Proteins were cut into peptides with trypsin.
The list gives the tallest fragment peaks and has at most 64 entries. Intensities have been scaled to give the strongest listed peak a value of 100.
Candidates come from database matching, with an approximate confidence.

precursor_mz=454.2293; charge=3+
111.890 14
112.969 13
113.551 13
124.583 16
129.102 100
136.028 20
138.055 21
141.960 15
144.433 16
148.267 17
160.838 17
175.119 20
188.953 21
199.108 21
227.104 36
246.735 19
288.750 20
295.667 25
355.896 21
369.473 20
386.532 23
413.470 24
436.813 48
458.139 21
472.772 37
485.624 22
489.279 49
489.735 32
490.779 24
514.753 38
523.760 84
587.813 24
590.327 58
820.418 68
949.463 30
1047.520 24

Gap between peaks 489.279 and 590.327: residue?
A gap of 101.048 fits threonine (T), residue mass 101.048.

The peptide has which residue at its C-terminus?
Residue: arginine (R).

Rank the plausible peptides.
ADKPETETGKER
Assignment confidence: 99%

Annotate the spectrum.
523.760: y9++
820.418: y7+
590.327: y5+
489.279: y4+
514.753: y9-H2O++
949.463: y8+
295.667: y5++
587.813: y10++
175.119: y1+

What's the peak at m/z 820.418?
The identity of the m/z 820.418 peak is y7+: the last 7 residues (TETGKER), charge 1+.

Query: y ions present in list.
y1, y4, y5, y7, y8, y9 and y10.

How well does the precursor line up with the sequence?
Theoretical m/z 454.2283; mass error +2.2 ppm.

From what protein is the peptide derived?
Family 20 glycosylhydrolase (GM544_03875, A0A6G2DJJ1), residues 165 to 176 (other genes whose proteins hold it: 2).